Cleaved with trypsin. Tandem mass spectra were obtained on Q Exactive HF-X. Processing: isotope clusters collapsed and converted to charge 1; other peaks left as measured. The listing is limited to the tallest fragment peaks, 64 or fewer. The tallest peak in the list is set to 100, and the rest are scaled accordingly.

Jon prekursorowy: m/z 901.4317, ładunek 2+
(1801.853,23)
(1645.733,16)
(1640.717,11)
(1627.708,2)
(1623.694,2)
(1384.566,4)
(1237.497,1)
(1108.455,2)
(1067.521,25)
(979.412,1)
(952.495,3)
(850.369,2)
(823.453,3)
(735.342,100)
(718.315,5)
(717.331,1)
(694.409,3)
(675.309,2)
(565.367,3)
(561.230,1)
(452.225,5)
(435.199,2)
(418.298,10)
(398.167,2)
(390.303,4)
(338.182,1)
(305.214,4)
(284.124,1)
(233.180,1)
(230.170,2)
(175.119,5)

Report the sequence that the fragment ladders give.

Precursor m/z 901.4317, charge 2+, neutral mass 1800.849 Da.

y ions read from the C-terminal end; the starting point is water plus a proton (19.018):
y1 175.119: +156.101 = R
y2 338.182: +163.063 = Y
y3 452.225: +114.043 = N
y(n) 735.342: +283.117 = a gap that could be P + W
y(n) 850.369: +115.027 = D
y(n) 979.412: +129.043 = E
y(n) 1108.455: +129.043 = E
y(n) 1237.497: +129.042 = E
y(n) 1384.566: +147.069 = F
The gap from the last y ion to the whole peptide (MH+) is 417.29, which corresponds to L/I with the terminal +304.21

b series, read from the N-terminus, beginning at a proton (1.007):
b1 418.298: +417.291 = L/I with the terminal +304.21
b2 565.367: +147.069 = F
b3 694.409: +129.042 = E
b4 823.453: +129.044 = E
b5 952.495: +129.042 = E
b6 1067.521: +115.026 = D

The steps fix [TMTpro]-LFEEED<gap 283.117>NYR, where a mass stands for residues that they leave open. L = Leu or Ile.

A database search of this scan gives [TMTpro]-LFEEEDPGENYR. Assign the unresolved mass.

Gap 283.117 -> PGE (283.117)
Whole peptide: calculated 1800.849 Da, measured 1800.849.

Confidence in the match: secure
Marked peaks:
175.119,y1+
284.124,internal-PGE
305.214,whole tag
338.182,y2+
390.303,a1+
398.167,internal-PGEN
418.298,b1+
435.199,y3-NH3+
452.225,y3+
561.230,internal-PGENY
565.367,b2+
694.409,b3+
717.331,y6-H2O+
718.315,y6-NH3+
735.342,y6+
823.453,b4+
850.369,y7+
952.495,b5+
979.412,y8+
1067.521,b6+
1108.455,y9+
1237.497,y10+
1384.566,y11+
1801.853,precursor+